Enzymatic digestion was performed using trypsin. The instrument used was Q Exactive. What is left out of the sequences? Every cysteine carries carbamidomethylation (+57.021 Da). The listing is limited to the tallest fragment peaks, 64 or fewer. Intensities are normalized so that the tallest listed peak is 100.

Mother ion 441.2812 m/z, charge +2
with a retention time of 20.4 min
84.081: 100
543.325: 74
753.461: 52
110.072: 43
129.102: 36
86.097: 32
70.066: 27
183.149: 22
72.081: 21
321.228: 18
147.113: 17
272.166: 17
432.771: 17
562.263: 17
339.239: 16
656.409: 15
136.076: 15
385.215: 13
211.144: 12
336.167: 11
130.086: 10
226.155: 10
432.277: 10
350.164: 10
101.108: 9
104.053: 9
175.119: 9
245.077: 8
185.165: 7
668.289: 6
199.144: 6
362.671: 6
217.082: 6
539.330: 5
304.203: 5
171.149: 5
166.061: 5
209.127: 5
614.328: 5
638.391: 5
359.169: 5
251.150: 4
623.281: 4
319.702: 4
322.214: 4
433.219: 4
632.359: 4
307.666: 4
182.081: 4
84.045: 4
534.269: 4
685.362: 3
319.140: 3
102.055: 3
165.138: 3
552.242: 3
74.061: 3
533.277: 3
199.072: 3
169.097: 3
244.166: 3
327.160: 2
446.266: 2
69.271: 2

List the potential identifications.
KPIPAVTR (99%)

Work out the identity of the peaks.
* 70.07 = immonium P
* 72.08 = immonium V
* 74.06 = immonium T
* 84.08 = immonium K-NH3
* 86.10 = immonium L/I
* 101.11 = a1
* 169.10 = int(PA)
* 175.12 = y1
* 183.15 = int(PI-CO)
* 209.13 = b2-NH3
* 211.14 = int(PI)
* 226.16 = b2
* 272.17 = y5^2
* 319.70 = y6-H2O^2
* 321.23 = b3-H2O
* 322.21 = b3-NH3
* 339.24 = b3
* 432.28 = precursor-H2O^2
* 432.77 = precursor-NH3^2
* 543.33 = y5
* 656.41 = y6
* 753.46 = y7

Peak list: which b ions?
b2 and b3.

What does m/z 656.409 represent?
At m/z 656.409 the ion is y6, which denotes the last 6 residues (IPAVTR), charge 1+.

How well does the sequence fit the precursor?
Computed m/z 441.2820, giving -1.8 ppm error.

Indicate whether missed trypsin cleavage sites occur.
Missed sites: 0.